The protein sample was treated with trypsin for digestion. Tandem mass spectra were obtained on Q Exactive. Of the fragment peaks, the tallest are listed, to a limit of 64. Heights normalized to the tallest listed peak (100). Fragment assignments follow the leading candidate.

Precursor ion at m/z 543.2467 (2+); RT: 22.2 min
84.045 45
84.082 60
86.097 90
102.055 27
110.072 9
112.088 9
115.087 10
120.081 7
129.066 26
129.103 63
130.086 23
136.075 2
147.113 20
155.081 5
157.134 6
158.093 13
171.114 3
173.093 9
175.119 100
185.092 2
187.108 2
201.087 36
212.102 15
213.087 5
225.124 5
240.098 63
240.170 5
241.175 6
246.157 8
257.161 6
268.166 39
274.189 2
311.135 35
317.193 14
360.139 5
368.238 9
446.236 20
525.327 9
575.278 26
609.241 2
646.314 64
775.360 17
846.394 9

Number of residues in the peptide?
Number of residues: 10.

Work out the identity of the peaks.
y1 at 175.119; y2 at 246.157; y3 at 317.193; y4 at 446.236; y5 at 575.278; y6 at 646.314; y7 at 775.360; y8 at 846.394; b2 at 240.098; b3 at 311.135; y1-NH3 at 158.093; a1 at 84.045; a2 at 212.102; AE-CO internal at 173.093; AE internal at 201.087; imm(E) at 102.055; imm(R-NH3) at 112.088

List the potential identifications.
(pyro)-QQAEAEEAAR - 99%

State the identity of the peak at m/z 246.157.
The peak at m/z 246.157 comes from y2, that is, the last 2 residues (AR), charge 1+.

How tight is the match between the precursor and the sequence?
The m/z should be 543.2465 in theory, so the error is +0.3 ppm.

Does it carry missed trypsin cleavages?
Zero missed sites.

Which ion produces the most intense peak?
m/z 175.119 is identified as y1, representing the last residue (R), charge 1+.